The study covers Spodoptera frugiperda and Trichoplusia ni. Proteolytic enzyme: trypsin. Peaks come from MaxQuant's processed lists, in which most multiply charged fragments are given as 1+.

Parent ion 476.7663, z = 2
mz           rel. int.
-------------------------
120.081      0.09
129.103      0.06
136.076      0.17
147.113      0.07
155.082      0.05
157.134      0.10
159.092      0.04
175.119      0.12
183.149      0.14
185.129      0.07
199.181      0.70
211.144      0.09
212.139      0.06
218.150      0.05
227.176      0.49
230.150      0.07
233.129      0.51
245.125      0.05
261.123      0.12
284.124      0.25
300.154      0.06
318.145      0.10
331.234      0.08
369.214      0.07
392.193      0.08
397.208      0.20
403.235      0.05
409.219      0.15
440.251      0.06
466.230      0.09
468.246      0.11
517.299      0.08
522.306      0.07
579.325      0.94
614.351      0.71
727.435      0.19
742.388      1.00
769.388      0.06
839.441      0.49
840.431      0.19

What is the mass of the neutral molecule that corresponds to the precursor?
Evaluating 2 × (m/z − 1.00728) gives 951.518 Da.

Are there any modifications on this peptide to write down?
No reportable modification.

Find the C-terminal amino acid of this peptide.
Residue: arginine (R).

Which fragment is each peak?
- y1, 175.119
- y3, 409.219
- y4, 522.306
- y5, 579.325
- y6, 742.388
- y7, 839.441
- b2, 211.144
- y2-NH3, 245.125
- y3-NH3, 392.193
- a2, 183.149
- internal PY-CO, 233.129
- internal PY, 261.123
- internal PYG, 318.145
- immonium F, 120.081
- immonium Y, 136.076

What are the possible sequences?
IPYGIFSR
Conf.: firm